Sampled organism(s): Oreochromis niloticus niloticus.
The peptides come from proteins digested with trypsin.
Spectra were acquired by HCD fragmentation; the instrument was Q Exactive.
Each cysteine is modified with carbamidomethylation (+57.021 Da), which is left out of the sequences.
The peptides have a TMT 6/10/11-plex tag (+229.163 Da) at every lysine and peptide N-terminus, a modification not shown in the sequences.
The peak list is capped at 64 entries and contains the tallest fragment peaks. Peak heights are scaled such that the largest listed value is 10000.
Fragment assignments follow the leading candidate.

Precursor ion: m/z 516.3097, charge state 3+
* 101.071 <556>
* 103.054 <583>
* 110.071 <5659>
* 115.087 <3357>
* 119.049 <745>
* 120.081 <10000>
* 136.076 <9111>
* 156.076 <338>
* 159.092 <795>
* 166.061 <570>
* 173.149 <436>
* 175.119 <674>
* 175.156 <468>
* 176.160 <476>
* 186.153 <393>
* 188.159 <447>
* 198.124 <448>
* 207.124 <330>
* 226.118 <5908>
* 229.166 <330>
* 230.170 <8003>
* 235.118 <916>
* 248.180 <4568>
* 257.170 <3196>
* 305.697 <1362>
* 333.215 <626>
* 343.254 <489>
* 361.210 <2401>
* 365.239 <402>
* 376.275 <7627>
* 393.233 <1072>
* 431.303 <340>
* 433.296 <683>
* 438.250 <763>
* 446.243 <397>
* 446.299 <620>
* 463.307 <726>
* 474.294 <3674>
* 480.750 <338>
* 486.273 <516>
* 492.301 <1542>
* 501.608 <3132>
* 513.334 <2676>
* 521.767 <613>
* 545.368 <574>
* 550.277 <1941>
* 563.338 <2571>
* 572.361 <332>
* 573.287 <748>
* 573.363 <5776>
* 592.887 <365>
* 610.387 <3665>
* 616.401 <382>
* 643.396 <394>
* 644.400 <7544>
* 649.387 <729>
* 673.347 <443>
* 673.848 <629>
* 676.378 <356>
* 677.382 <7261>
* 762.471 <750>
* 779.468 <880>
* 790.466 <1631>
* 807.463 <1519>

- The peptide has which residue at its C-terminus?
  K, lysine.

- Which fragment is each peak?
  376.275,y1
513.334,y2
257.170,y2++
610.387,y3
305.697,y3++
393.233,b1
492.301,b2
563.338,b3
677.382,b4
790.466,b5
474.294,b2-H2O
365.239,a1
649.387,a4
762.471,a5
207.124,int(PH-CO)
235.118,int(PH)
110.071,immonium H
120.081,immonium F
136.076,immonium Y
230.170,cleaved tag

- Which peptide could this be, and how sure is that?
  YVANIFPHK
Estimated confidence: high

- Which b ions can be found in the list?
  b1, b2, b3, b4 and b5.

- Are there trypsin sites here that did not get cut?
  No.

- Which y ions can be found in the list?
  y1, y2 and y3.

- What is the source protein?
  inorganic diphosphatase (PPA2, A0A669C7J5), residues 139 to 147.